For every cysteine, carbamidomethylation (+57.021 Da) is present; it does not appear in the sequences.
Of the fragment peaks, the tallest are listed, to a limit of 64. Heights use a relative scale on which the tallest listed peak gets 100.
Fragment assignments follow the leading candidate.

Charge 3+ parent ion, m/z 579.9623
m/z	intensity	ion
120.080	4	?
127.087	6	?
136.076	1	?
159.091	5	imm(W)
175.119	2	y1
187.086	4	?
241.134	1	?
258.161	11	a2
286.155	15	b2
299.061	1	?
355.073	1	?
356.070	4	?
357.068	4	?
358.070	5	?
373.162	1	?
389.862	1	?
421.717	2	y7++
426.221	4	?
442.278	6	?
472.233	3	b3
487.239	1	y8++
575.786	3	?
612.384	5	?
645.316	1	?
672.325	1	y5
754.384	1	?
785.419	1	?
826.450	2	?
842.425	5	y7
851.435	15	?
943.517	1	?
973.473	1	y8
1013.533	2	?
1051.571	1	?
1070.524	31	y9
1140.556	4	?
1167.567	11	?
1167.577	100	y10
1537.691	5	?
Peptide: VWWVPPMGLHSCLR
Est. probability: 99%
Alternatives: none found
Mods: only the fixed ones
Calculated mass: 1736.8643 Da
Explained intensity: 65%
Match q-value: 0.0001
Neutral mass: 1736.865 Da

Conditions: Species in the dataset: Spodoptera frugiperda and Trichoplusia ni. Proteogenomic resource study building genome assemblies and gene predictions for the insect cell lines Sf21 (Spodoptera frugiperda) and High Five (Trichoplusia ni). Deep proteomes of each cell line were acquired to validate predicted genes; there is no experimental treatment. Sample details: strain: High Five; material: cells; extract: tryptic peptides, high pH reversed-phase prefractionated; method: MaxQuant Andromeda peak list, HCD FTMS. Proteins were proteolysed with trypsin. These are deconvoluted peaks, so an ion of higher charge, the precursor included, can appear at its 1+ m/z.